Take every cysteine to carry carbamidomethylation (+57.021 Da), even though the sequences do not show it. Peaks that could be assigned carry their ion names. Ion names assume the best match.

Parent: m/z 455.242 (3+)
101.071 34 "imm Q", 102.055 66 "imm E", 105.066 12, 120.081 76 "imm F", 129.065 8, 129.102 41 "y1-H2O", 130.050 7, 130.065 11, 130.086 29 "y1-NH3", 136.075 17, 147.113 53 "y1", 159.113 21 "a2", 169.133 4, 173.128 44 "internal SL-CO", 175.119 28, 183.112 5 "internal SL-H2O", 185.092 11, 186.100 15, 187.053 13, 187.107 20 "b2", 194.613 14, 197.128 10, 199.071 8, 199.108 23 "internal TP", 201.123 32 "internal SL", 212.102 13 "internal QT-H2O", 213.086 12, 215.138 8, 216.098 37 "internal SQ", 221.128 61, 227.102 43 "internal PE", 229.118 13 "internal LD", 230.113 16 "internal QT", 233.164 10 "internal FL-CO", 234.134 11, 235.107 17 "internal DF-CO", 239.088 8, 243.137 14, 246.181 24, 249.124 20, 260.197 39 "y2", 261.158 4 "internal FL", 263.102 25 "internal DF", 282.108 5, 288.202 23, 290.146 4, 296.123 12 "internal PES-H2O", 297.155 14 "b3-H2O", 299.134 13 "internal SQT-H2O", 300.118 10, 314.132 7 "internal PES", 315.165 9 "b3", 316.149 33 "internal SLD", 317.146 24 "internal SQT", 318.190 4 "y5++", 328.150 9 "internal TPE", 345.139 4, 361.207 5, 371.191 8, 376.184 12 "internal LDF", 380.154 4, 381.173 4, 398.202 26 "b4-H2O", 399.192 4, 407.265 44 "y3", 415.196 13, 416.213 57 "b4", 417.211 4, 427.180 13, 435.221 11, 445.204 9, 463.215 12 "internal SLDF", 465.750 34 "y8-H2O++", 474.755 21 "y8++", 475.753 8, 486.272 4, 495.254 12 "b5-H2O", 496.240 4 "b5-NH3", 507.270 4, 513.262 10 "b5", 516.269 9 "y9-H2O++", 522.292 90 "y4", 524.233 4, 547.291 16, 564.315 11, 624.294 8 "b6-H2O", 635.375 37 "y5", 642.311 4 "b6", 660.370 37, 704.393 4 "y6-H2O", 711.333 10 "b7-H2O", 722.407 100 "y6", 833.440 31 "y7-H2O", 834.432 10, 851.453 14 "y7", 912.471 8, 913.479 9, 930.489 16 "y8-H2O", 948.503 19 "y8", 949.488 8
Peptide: VSQTPESLDFLK
Assignment confidence: 99%
Could also be: n/a
Mods: none
Formula: C61H98N14O21
Intensity explained: 71%
Backbone bonds with an ion: 10 of 11
Protein: Unconventional myosin-Ie (MYO1E, Q12965)
Protein positions: 1008-1019
Species: Homo sapiens

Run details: Sample from Homo sapiens. The sample: material: colorectal tissue, microdissected cells (FFPE); clinical group: adenoma. The sample was digested using trypsin. Fragmentation by HCD.